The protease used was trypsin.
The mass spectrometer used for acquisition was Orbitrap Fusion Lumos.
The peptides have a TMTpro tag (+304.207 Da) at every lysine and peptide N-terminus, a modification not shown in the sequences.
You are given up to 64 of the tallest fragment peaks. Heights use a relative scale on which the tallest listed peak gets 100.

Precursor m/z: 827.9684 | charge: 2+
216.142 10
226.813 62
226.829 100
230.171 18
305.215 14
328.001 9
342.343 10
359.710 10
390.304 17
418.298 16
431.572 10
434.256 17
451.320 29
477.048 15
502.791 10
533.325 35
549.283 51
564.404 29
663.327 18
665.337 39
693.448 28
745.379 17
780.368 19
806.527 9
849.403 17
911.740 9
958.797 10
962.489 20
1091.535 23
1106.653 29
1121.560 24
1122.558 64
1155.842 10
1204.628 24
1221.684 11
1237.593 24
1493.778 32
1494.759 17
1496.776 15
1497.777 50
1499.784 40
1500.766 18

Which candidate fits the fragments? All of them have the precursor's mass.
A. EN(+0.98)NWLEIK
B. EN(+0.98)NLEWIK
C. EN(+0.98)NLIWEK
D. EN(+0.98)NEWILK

It is A, EN(+0.98)NWLEIK.

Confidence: 99%
Explained peaks: 305.22 is intact tag, 434.26 is b1, 451.32 is y1, 549.28 is b2, 564.40 is y2, 663.33 is b3, 693.45 is y3, 806.53 is y4, 849.40 is b4, 962.49 is b5, 1091.54 is b6, 1106.65 is y6, 1204.63 is b7, 1221.68 is y7